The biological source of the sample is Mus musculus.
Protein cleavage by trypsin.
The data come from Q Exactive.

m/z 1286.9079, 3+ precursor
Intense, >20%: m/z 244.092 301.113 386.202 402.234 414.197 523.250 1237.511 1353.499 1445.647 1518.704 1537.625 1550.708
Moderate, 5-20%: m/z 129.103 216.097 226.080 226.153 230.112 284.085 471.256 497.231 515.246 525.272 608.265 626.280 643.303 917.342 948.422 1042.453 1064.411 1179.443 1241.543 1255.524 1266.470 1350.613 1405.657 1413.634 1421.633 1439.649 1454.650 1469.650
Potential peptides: {"NEGITQPLPDSPKPM[+15.9949]GTDQAIDALSSDFTC[+57.0215]SS[+79.9663]PTGK": "probable, 85%", "anything else": "outside chance, 15%"}
Modifications: oxidation on M15, carbamidomethylation on C30 and phosphorylation on S32 | Formula: C158H253N42O64PS2 | Calculated monoisotopic mass: 3857.7013 Da | Precursor neutral mass: 3857.702 Da | Residues whose order the peaks leave open: N1-E2, P7-D22, A23-L24, T29-S32, P33-K36
Identified fragments: 301.11 = b3, 244.09 = b2, 1353.50 = y12, 402.23 = y4, 414.20 = b4, 386.20 = a4, 1537.63 = y14, 230.11 = TQ internal, 1064.41 = y9, 497.23 = b5-H2O, 1454.65 = y28-H3PO4 2+, 626.28 = b6-NH3, 1266.47 = y11, 226.08 = b2-H2O, 515.25 = b5, 643.30 = b6, 1255.52 = y12-H3PO4, 216.10 = a2, 917.34 = y8, 129.10 = y1-H2O, 226.15 = PK internal, 1179.44 = y10, 284.09 = b3-NH3, 1439.65 = y14-H3PO4, 471.26 = y5-H3PO4